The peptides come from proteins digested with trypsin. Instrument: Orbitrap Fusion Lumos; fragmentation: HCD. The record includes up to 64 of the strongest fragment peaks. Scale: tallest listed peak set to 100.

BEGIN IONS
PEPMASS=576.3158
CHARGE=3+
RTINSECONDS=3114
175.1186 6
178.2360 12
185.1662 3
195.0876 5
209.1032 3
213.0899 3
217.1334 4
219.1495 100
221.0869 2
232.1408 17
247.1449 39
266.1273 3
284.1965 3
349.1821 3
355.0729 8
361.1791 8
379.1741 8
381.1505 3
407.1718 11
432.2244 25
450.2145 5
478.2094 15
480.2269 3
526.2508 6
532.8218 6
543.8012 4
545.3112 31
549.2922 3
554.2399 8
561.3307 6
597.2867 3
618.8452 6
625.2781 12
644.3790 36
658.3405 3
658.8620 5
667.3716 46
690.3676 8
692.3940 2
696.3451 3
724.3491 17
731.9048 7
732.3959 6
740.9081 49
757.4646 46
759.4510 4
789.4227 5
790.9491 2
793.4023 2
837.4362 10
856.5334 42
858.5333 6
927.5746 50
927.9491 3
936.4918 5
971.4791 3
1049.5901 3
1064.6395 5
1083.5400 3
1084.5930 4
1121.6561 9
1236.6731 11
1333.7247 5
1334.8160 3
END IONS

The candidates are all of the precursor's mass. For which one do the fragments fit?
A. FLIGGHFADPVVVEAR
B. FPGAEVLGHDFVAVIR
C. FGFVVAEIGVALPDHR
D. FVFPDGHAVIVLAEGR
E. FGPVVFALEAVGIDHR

D. Matched b and y ions by option: 1 for A, 1 for B, 1 for C, 18 for D and 1 for E.

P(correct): 0.99
Fragment annotation: {"y1": 175.1186, "y2": 232.1408, "y4": 432.2244, "y5": 545.3112, "y6": 644.3790, "y7": 757.4646, "y8": 856.5334, "y9": 927.5746, "y10": 1064.6395, "y10(2+)": 532.8218, "y11": 1121.6561, "y11(2+)": 561.3307, "y12": 1236.6731, "y12(2+)": 618.8452, "y13": 1333.7247, "y13(2+)": 667.3716, "y14(2+)": 740.9081, "b2": 247.1449, "y13-NH3(2+)": 658.8620, "y14-H2O(2+)": 731.9048, "y14-NH3(2+)": 732.3959, "a2": 219.1495, "int GH": 195.0876, "int HA": 209.1032, "int PD": 213.0899, "int GHA": 266.1273, "int PDGH": 407.1718, "int PDGHA": 478.2094}